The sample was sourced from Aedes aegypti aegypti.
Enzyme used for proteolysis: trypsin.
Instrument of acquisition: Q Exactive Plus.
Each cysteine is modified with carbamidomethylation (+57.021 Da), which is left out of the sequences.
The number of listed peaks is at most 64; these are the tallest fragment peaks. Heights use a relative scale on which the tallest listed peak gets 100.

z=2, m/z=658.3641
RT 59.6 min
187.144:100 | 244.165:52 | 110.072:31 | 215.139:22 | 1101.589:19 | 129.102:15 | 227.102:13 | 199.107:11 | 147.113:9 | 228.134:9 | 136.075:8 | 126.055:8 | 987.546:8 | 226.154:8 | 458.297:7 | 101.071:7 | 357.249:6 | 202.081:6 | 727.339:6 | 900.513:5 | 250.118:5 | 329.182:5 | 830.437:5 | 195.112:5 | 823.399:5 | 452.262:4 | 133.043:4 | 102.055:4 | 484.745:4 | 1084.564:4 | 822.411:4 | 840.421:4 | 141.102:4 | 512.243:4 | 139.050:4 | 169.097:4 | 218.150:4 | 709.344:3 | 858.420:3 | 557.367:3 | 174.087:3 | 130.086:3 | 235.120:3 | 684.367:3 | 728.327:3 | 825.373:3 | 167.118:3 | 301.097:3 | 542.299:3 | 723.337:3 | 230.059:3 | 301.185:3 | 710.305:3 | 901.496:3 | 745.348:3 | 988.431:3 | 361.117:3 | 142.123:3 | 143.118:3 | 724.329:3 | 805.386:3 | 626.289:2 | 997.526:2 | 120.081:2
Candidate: TINSNQTVTIPK
Estimated probability: 0.99
Mods: none
Calculated mass: 1314.7143 Da
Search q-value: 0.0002
Precursor neutral mass: 1314.714 Da
Residues the ladder does not order: T1-I2, N5-T7
Interpreted peaks: [(101.071, "imm Q"), (129.102, "y1-H2O"), (130.086, "y1-NH3"), (147.113, "y1"), (174.087, "internal-NS-CO"), (187.144, "a2"), (202.081, "internal-NS"), (215.139, "b2"), (226.154, "y2-H2O"), (228.134, "internal-IN"), (244.165, "y2"), (301.185, "a3"), (329.182, "b3"), (357.249, "y3"), (458.297, "y4"), (512.243, "b5-H2O"), (557.367, "y5"), (840.421, "b8-H2O"), (900.513, "y8"), (987.546, "y9"), (1084.564, "y10-NH3"), (1101.589, "y10")]